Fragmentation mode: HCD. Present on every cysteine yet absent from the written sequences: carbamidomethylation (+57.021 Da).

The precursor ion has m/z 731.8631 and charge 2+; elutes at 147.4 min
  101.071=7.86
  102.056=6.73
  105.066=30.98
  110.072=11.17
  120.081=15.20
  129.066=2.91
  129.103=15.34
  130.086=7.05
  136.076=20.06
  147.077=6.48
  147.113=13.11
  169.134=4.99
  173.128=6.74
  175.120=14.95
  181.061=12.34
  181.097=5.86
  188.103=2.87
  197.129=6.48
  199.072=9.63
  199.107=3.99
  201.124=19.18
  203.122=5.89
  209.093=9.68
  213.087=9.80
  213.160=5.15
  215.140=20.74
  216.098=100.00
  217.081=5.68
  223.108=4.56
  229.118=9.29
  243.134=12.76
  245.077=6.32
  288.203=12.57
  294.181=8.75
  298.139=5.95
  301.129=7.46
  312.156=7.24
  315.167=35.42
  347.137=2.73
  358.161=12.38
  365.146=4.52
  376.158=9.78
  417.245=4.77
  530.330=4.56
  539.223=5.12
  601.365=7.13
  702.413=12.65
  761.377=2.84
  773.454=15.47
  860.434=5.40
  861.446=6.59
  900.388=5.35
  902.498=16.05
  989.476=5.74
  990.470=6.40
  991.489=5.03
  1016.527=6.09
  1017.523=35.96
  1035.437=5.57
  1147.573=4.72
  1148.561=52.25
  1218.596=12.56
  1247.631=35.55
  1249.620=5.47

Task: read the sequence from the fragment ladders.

A neutral mass of 1461.712 Da follows from the precursor at m/z 731.8631 with charge 2+.

y series (read from the C-terminus; start 19.018, water plus a proton):
y1 175.120: +156.102 = R
y2 288.203: +113.083 = L/I
y3 417.245: +129.042 = a gap consistent with E
y4 530.330: +113.085 = L/I
y5 601.365: +71.035 = A
y6 702.413: +101.048 = T
y7 773.454: +71.041 = A
y8 902.498: +129.044 = E
y9 1017.523: +115.025 = D
y10 1148.561: +131.038 = M
y11 1247.631: +99.070 = V
Step from the final y ion to the whole peptide (MH+): 215.09 = a gap that could be N + T, or Q + S

b ions, from the N-terminus, starting at a proton (1.007):
b2 216.098: +215.091 = a gap that could be N + T, or Q + S
b3 315.167: +99.069 = V

Combined: <gap 215.091>VMDEATAL<gap 129.042>LR. These steps give only the mass of each gap. Each L may be isoleucine.

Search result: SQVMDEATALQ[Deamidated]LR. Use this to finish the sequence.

215.091 Da is SQ, whose residues add up to 215.091.
129.042 Da is Q[Deamidated], whose residues add up to 129.043.
Its calculated mass is 1461.713 Da, and the precursor gives 1461.712.

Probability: 99%
Assignments: 101.071 = imm(Q) | 102.056 = imm(E) | 175.120 = y1 | 188.103 = a2 | 199.072 = b2-NH3 | 215.140 = internal-LQ[Deamidated]-CO | 216.098 = b2 | 217.081 = internal-DE-CO | 243.134 = internal-LQ[Deamidated] | 245.077 = internal-DE | 288.203 = y2 | 298.139 = b3-NH3 | 315.167 = b3 | 417.245 = y3 | 530.330 = y4 | 601.365 = y5 | 702.413 = y6 | 773.454 = y7 | 902.498 = y8 | 1017.523 = y9 | 1148.561 = y10 | 1247.631 = y11